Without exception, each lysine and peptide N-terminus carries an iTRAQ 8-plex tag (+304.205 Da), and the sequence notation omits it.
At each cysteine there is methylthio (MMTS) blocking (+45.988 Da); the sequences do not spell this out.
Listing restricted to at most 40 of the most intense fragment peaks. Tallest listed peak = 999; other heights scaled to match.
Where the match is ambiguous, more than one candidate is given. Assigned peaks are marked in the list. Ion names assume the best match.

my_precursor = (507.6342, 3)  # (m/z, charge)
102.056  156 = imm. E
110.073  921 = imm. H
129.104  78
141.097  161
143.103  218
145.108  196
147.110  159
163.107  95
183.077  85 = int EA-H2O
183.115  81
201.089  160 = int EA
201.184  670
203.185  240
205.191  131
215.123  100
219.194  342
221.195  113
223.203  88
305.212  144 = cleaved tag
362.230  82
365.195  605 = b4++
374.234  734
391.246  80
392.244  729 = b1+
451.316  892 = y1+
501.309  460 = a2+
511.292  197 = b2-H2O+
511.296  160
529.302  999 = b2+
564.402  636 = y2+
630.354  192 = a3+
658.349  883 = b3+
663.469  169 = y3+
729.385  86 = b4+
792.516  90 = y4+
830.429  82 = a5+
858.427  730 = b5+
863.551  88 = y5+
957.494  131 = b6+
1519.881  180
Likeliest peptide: SHEAEVLK (firm)
Mods: only the fixed ones; Molecular formula: C53[13C]14H113N17[15N]2O20; Mass error: -0.8 ppm; Matched intensity: 68%; Backbone bonds with an ion: 7 of 7; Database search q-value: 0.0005; Order not fixed by the main ion series: none

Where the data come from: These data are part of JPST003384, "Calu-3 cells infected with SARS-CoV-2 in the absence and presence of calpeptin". This one is from Homo sapiens. Sample conditions: strain: Calu-3; material: cells. Digestion enzyme: trypsin. Recorded on TripleTOF 5600.